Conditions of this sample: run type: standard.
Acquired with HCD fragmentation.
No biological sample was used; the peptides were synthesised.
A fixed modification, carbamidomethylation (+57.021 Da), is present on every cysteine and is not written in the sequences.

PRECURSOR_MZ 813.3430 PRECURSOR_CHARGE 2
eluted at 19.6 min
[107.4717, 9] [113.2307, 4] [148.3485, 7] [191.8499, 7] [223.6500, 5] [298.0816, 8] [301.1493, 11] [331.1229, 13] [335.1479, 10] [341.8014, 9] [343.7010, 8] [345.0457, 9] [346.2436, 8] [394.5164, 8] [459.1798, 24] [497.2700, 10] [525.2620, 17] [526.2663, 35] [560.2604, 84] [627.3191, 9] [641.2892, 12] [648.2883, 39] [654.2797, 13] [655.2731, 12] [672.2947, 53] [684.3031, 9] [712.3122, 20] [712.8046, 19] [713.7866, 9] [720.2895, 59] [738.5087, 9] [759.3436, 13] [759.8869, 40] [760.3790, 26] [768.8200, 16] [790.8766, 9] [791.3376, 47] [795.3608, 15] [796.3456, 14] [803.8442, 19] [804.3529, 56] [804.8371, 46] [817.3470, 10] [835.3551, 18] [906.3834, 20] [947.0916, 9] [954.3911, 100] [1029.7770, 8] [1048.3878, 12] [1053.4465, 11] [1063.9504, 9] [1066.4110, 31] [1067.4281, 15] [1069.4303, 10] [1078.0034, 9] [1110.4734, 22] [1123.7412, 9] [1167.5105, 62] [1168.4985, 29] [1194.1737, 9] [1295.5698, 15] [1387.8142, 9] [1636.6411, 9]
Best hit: SDGAQGGVYACPQCR
Confidence: 99%
Monoisotopic mass: 1624.6722 Da | Explained intensity: 60%
Ion assignments:
  335.1479 y(2)
  560.2604 y(4)
  720.2895 y(5)
  791.3376 y(6)
  954.3911 y(7)
  1053.4465 y(8)
  1110.4734 y(9)
  1167.5105 y(10)
  1295.5698 y(11)
  648.2883 y(11)++
  712.3122 y(13)++
  331.1229 b(4)
  459.1798 b(5)
  672.2947 b(8)
  835.3551 b(9)
  906.3834 b(10)
  1066.4110 b(11)
  654.2797 b(8)-H2O
  655.2731 b(8)-NH3
  817.3470 b(9)-H2O
  804.3529 prec-H2O++
  804.8371 prec-NH3++